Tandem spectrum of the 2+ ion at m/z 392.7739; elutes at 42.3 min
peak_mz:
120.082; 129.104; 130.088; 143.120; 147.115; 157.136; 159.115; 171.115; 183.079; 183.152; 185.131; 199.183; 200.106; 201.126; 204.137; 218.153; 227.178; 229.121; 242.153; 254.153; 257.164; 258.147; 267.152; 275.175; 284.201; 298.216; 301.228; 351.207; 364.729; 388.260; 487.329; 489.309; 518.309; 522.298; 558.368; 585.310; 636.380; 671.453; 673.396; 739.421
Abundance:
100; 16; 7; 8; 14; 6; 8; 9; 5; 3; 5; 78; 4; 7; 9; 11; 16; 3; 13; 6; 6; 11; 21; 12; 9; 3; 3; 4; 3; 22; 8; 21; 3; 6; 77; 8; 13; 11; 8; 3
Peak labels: 147.115 y1, 275.175 y2, 388.260 y3, 487.329 y4, 558.368 y5, 671.453 y6, 227.178 b2, 298.216 b3, 129.104 y1-H2O, 130.088 y1-NH3, 257.164 y2-H2O, 258.147 y2-NH3, 199.183 a2, 143.120 int AV-CO, 157.136 int LA-CO, 171.115 int AV, 185.131 int LA, 242.153 int IQ, 284.201 int LAV
Peptide: LLAVIQK
Confidence: 0.50
Alternative assignments: LIAVLQK, 0.50
Observed mass: 783.533 Da

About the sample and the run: Proteins were subjected to digestion with trypsin. Acquisition details: instrument Q Exactive HF-X, fragmentation HCD.